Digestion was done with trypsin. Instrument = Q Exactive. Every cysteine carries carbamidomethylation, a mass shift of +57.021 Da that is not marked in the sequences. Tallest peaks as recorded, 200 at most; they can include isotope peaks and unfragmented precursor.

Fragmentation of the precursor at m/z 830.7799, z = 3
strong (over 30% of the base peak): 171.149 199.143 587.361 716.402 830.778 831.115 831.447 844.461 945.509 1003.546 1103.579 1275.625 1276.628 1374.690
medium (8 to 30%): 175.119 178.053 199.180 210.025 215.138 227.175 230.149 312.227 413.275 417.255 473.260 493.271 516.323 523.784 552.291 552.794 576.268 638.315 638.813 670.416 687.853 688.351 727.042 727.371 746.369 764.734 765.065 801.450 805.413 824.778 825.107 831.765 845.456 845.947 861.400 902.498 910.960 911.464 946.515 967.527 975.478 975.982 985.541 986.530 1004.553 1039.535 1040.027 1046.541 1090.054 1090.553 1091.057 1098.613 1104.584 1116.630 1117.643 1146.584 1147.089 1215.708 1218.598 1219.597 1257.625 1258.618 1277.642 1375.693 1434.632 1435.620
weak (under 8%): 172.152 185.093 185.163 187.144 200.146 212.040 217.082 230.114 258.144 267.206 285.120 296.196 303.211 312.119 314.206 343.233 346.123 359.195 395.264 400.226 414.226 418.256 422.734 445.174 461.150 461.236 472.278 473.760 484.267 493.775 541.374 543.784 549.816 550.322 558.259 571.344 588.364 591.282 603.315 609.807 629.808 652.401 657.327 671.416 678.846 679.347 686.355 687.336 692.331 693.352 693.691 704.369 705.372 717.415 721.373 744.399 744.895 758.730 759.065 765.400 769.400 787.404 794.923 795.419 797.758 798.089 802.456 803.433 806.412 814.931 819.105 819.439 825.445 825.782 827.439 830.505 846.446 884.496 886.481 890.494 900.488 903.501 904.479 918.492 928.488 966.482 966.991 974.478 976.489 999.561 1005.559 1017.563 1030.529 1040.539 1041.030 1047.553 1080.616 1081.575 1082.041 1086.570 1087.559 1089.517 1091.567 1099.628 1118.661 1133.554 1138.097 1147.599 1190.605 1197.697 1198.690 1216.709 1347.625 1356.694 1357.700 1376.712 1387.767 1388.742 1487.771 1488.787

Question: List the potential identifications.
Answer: VVLTKEMTTIVGDGTTQEAVNKR (secure)

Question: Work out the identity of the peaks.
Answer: 831.115 is precursor+++ isotope; 1275.625 is y12+; 199.143 is b2+; 171.149 is a2+; 830.778 is precursor+++; 831.447 is precursor+++ 2nd isotope; 1276.628 is y12+ isotope; 1374.690 is y13+; 945.509 is y8+; 716.402 is y6+; 1103.579 is y10+; 587.361 is y5+; 1003.546 is b9+; 844.461 is y7+; 552.291 is y10++; 1375.693 is y13+ isotope; 975.478 is y18++; 975.982 is y18++ isotope; 230.149 is TK internal; 638.315 is y12++; 417.255 is y3+; 1218.598 is y11+; 1090.054 is y20++; 1090.553 is y20++ isotope; 765.065 is y21+++ isotope; 985.541 is b9-H2O+; 687.853 is y13++; 1116.630 is b10+; 175.119 is y1+; 1039.535 is y19++; 1104.584 is y10+ isotope; 1098.613 is b10-H2O+; 312.227 is b3+; 1147.089 is y21++ isotope; 638.813 is y12++ isotope; 946.515 is y8+ isotope; 764.734 is y21+++; 516.323 is y4+; 670.416 is b6+; 1146.584 is y21++; 473.260 is y8++; 825.107 is precursor-H2O+++ isotope; 688.351 is y13++ isotope; 552.794 is y10++ isotope; 910.960 is y17++; 727.371 is y20+++ isotope; 1091.057 is y20++ 2nd isotope; 413.275 is b4+; 801.450 is b7+; 1004.553 is b9+ isotope; 1257.625 is y12-H2O+; 1046.541 is y9+; 493.271 is b9-H2O++; 986.530 is b9-NH3+; 1258.618 is y12-H2O+ isotope; 824.778 is precursor-H2O+++; 523.784 is y9++; 902.498 is b8+; 911.464 is y17++ isotope; 1215.708 is b11+; 1219.597 is y11+ isotope; 1277.642 is y12+ 2nd isotope; 1117.643 is b10+ isotope; 215.138 is LT internal; 727.042 is y20+++; 798.089 is y22+++ isotope; 588.364 is y5+ isotope; 1147.599 is y21++ 2nd isotope; 765.400 is y21+++ 2nd isotope; 744.399 is y14++; 825.445 is precursor-H2O+++ 2nd isotope; 172.152 is a2+ isotope; 473.760 is y8++ isotope; 795.419 is y15++ isotope; 314.206 is VLT internal; 1216.709 is b11+ isotope; 976.489 is y18++ 2nd isotope; 652.401 is b6-H2O+; 200.146 is b2+ isotope; 414.226 is y7-NH3++; 493.775 is b9-H2O++ isotope; 827.439 is y7-NH3+; 230.114 is TQ internal; 903.501 is b8+ isotope; 422.734 is y7++; 303.211 is y2+; 609.807 is y11++; 794.923 is y15++; 1487.771 is y14+; 343.233 is LTK internal; 884.496 is b8-H2O+; 187.144 is LT-CO internal; 966.991 is y18-H2O++ isotope; 966.482 is y18-H2O++; 797.758 is y22+++; 1047.553 is y9+ isotope; 1356.694 is y13-H2O+; 541.374 is b5+; 1138.097 is y21-NH3++; 671.416 is b6+ isotope; 1030.529 is y19-H2O++; 1091.567 is y20++ 3rd isotope; 296.196 is VLT-H2O internal; 1197.697 is b11-H2O+; 814.931 is b16-H2O++; 418.256 is y3+ isotope; 1357.700 is y13-H2O+ isotope; 744.895 is y14++ isotope; 549.816 is b10-H2O++; 1198.690 is b11-H2O+ isotope; 825.782 is precursor-H2O+++ 3rd isotope; 400.226 is y3-NH3+; 395.264 is b4-H2O+; 629.808 is y12-NH3++; 1005.559 is b9+ 2nd isotope; 258.144 is KE internal; 802.456 is b7+ isotope; 1488.787 is y14+ isotope; 543.784 is y10-NH3++; 472.278 is LTKE internal; 550.322 is b10-H2O++ isotope; 928.488 is y8-NH3+; 679.347 is y13-NH3++; 678.846 is y13-H2O++